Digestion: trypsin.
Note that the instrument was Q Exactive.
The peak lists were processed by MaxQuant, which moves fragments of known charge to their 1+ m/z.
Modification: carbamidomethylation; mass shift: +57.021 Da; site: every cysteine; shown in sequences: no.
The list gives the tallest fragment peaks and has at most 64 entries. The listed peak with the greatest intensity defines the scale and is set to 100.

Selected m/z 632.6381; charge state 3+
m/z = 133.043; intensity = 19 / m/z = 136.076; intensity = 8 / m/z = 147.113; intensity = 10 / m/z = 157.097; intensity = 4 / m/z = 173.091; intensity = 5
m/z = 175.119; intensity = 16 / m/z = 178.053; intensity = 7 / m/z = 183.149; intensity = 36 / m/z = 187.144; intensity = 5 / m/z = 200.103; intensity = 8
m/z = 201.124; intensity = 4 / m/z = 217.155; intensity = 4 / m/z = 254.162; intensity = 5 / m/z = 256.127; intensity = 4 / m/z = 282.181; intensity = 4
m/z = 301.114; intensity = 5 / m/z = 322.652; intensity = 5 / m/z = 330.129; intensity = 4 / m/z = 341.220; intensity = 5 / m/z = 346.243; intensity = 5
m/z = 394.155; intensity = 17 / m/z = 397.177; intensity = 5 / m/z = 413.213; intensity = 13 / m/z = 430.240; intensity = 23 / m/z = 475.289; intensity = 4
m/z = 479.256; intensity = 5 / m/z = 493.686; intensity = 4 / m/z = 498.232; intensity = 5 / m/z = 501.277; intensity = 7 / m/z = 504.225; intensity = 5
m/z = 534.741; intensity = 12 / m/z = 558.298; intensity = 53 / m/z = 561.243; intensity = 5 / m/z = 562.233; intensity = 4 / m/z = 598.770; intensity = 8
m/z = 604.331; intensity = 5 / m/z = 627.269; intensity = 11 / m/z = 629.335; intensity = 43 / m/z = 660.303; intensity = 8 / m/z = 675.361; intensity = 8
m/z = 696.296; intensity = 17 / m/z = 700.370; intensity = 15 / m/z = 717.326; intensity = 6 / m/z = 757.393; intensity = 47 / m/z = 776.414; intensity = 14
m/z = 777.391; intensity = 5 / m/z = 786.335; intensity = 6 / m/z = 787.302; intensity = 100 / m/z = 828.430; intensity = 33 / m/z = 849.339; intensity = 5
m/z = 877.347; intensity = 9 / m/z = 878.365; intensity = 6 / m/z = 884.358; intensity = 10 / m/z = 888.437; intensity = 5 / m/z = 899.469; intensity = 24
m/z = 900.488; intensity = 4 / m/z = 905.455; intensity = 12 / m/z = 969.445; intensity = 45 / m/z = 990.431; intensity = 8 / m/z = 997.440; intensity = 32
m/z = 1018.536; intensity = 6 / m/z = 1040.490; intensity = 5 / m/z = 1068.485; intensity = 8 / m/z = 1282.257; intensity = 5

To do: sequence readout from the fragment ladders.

A precursor at m/z 632.6381 with charge 3+ means a neutral mass of 1894.892 Da.

y ladder, starting at 19.018 for water plus a proton, read from the C-terminus:
y1 175.119: +156.101 = R
y ion 430.240: +255.121 = an unread stretch
y ion 501.277: +71.037 = A
y ion 558.298: +57.021 = G
y ion 629.335: +71.037 = A
y ion 700.370: +71.035 = A
y ion 757.393: +57.023 = G
y ion 828.430: +71.037 = A
y ion 899.469: +71.039 = A
MH+ minus the last y ion: 996.43 = an unread stretch

b ladder from the N-terminus, baseline proton = 1.007:
b2 254.162: +253.155 = a mass that would fit P + R
b4 498.232: +244.070 = a mass that would fit D + E, or M(+15.99) + P
b5 627.269: +129.037 = E
b6 787.302: +160.033 = C(+57.02)
b7 884.358: +97.056 = P
b8 997.440: +113.082 = L/I
b9 1068.485: +71.045 = A

These singly charged ions give only part of the sequence: [gap 253.155][gap 244.070]ECPLAAGAAGA[gap 255.121]R. L is written for L/I.

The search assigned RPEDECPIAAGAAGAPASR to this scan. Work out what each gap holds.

253.155: RP, 253.154 by calculation
244.070: ED, 244.070 by calculation
255.121: PAS, 255.122 by calculation
Its calculated mass is 1894.896 Da, and the precursor gives 1894.892.

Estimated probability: 0.99
Fragment assignments: {"787.302": "b6", "558.298": "y6", "757.393": "y9", "969.445": "a8", "629.335": "y7", "828.430": "y10", "997.440": "b8", "899.469": "y11", "430.240": "y4", "133.043": "immonium C(cam)", "394.155": "b6++", "175.119": "y1", "700.370": "y8", "413.213": "y4-NH3", "534.741": "b9++", "627.269": "b5", "884.358": "b7", "1068.485": "b9", "200.103": "internal AAG", "598.770": "b11++", "501.277": "y5", "254.162": "b2", "498.232": "b4", "256.127": "internal PAS", "282.181": "internal PIA"}